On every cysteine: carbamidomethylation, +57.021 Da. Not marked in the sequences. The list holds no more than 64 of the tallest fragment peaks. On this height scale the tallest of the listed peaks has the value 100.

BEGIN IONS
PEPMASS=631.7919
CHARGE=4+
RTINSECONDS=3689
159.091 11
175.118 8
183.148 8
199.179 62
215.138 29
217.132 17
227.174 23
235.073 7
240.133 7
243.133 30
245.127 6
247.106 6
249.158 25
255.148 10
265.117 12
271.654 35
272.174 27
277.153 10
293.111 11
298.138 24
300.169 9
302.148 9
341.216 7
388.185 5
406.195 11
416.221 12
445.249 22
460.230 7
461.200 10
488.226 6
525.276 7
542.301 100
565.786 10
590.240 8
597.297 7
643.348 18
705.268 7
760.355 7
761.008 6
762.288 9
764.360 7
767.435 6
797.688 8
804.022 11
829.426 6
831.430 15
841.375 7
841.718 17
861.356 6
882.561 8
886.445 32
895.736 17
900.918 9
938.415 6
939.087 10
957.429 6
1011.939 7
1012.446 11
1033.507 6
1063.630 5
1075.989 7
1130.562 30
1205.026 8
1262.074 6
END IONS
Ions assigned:
- 175.118: y1
- 445.249: y4
- 542.301: y5
- 271.654: y5²⁺
- 643.348: y6
- 829.426: y7
- 886.445: y8
- 1033.507: y9
- 1130.562: y10
- 565.786: y10²⁺
- 300.169: b2
- 597.297: b5
- 760.355: b6
- 525.276: y5-NH3
- 272.174: a2
- 298.138: internal PAE
- 302.148: internal PFG
- 461.200: internal PAEY
- 488.226: internal PFGW
- 590.240: internal PAEYE
- 705.268: internal PAEYED
- 159.091: Imm-W
Shortlist:
- WLPAEYEDGVSM(+15.99)PFGWTPGVNR | confident, 99%
Modified residues: oxidation on M12
Calculated mass: 2523.1529 Da
Error: -5.7 ppm
Bonds covered: 11 of 21
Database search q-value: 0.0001
Protein's organism: Mus musculus

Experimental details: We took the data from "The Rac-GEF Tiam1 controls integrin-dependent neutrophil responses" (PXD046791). Material from Mus musculus was analysed. Conditions of this sample: material: neutrophils; treatment: fMLP; bait GST-Rac1-G15A; extract: GST-Rac1-G15A pull-down, high-pH reversed-phase fractions. The peptides result from digestion with trypsin. MS2 spectra: HCD, acquired on Orbitrap Fusion Lumos.